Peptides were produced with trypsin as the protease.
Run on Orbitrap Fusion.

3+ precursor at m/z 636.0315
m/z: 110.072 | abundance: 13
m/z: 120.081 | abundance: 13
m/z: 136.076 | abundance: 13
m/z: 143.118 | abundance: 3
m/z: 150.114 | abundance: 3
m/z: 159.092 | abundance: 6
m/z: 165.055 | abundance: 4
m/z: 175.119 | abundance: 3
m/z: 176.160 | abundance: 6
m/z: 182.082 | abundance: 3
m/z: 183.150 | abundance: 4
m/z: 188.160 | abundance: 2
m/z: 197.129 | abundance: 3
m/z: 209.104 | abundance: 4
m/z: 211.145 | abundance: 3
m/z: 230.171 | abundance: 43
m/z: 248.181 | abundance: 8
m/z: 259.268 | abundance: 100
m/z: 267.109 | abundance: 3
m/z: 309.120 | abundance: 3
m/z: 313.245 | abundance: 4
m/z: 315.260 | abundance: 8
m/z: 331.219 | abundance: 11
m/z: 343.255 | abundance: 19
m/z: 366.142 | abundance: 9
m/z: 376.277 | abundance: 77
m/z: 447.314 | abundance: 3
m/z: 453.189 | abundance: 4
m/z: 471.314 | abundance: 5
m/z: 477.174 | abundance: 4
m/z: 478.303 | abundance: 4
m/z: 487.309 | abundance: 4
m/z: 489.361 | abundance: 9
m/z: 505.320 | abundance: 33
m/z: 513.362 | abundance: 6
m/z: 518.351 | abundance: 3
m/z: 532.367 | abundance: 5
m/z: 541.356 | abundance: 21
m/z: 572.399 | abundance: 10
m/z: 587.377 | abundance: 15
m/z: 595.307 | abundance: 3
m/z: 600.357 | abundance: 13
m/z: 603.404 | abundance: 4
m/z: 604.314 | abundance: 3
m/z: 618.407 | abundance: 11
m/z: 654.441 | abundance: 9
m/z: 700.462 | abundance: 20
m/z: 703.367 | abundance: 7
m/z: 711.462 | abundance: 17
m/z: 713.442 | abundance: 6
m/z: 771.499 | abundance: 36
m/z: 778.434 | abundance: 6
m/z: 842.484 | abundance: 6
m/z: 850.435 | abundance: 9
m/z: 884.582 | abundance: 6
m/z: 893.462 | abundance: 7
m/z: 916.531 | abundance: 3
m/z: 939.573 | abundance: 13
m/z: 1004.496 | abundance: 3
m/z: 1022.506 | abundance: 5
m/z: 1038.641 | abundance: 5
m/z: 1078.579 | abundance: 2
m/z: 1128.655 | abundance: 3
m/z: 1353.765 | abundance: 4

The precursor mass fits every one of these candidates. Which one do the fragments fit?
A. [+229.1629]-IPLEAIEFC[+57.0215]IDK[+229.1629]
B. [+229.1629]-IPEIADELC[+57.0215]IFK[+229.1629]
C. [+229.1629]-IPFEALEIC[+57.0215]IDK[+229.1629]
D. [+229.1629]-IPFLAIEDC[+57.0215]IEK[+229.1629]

It's D: [+229.1629]-IPFLAIEDC[+57.0215]IEK[+229.1629]. Totals of matched b and y ions: 2 for A, 2 for B, 3 for C and 12 for D.

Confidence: 0.99
Fragment assignments:
y1: 376.277
y2: 505.320
y3: 618.407
y4: 778.434
y5: 893.462
y6: 1022.506
b1: 343.255
b3: 587.377
b4: 700.462
b5: 771.499
b6: 884.582
b8: 1128.655
y2-H2O: 487.309
y6-H2O: 1004.496
y8-NH3^2+: 595.307
a1: 315.260
imm. F: 120.081
cleaved tag: 230.171